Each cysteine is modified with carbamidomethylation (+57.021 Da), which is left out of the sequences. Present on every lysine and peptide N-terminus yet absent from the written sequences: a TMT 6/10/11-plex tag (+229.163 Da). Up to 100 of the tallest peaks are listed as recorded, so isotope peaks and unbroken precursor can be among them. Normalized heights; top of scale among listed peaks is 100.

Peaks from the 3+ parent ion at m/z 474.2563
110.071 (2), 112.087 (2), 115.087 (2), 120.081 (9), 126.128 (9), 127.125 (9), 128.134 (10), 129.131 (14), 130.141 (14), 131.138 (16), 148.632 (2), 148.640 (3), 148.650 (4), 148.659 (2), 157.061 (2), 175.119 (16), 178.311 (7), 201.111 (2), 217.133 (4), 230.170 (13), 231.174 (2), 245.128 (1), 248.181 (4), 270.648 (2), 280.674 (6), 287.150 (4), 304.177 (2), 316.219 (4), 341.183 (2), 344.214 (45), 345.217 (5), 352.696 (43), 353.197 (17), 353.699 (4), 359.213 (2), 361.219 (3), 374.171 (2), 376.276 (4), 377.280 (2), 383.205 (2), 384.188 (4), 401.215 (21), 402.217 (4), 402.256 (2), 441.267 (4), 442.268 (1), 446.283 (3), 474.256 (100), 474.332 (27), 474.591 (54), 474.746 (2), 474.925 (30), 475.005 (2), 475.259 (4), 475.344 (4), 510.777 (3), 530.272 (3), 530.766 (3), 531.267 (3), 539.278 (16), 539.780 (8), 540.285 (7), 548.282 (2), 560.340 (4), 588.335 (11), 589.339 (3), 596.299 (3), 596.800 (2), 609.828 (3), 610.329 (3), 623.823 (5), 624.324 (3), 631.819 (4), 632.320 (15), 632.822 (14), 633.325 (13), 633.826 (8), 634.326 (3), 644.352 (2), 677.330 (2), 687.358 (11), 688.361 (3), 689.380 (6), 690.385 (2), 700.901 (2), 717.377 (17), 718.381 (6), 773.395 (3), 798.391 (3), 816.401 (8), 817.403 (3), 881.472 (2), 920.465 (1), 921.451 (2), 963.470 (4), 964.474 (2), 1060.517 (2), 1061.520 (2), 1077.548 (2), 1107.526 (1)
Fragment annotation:
175.119  y1
401.215  y3
201.111  y3 2+
352.696  y5 2+
1077.548  y8
539.278  y8 2+
344.214  b1
441.267  b2
588.335  b3
717.377  b4
510.777  b6 2+
623.823  b8 2+
383.205  y3-H2O
384.188  y3-NH3
270.648  y4-NH3 2+
687.358  y5-NH3
816.401  y6-NH3
963.470  y7-NH3
1060.517  y8-NH3
530.272  y8-H2O 2+
530.766  y8-NH3 2+
316.219  a1
560.340  a3
689.380  a4
474.256  prec 3+
217.133  internal PF-CO
245.128  internal PF
304.177  internal FR
374.171  internal PFE
112.087  imm R-NH3
120.081  imm F
230.170  intact tag
126.128  reporter
127.125  reporter
128.134  reporter
129.131  reporter
130.141  reporter
131.138  reporter
231.174  intact tag isotope
345.217  b1 isotope
353.197  y5 2+ isotope
353.699  y5 2+ 2nd isotope
402.217  y3 isotope
442.268  b2 isotope
474.591  prec 3+ isotope
474.925  prec 3+ 2nd isotope
475.259  prec 3+ 3rd isotope
531.267  y8-NH3 2+ isotope
539.780  y8 2+ isotope
540.285  y8 2+ 2nd isotope
589.339  b3 isotope
624.324  b8 2+ isotope
688.361  y5-NH3 isotope
690.385  a4 isotope
718.381  b4 isotope
817.403  y6-NH3 isotope
964.474  y7-NH3 isotope
1061.520  y8-NH3 isotope
Suggested sequence: NPFEFRPER
Probability: 99%
Modified residues: only the fixed ones
Theoretical neutral mass: 1419.7462 Da
Error: +0.6 ppm
Share of listed intensity explained: 77%
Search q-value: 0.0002
Protein's organism: Arabidopsis thaliana
Precursor neutral mass: 1419.747 Da
Residues whose order the peaks leave open: F5-R6, P7-E8

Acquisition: The sample under study is from Arabidopsis thaliana. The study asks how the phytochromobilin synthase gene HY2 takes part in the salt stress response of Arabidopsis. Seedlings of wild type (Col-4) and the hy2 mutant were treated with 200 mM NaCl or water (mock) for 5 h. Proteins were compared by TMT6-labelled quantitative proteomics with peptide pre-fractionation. The sample: strain: Col-4; material: seedlings; genotype: wild type; medium: half-strength Murashige and Skoog, 1% sucrose, agar; fraction: 5. The digest was prepared with trypsin. The fragmentation method was HCD, and the measurements were made on Orbitrap Fusion Lumos.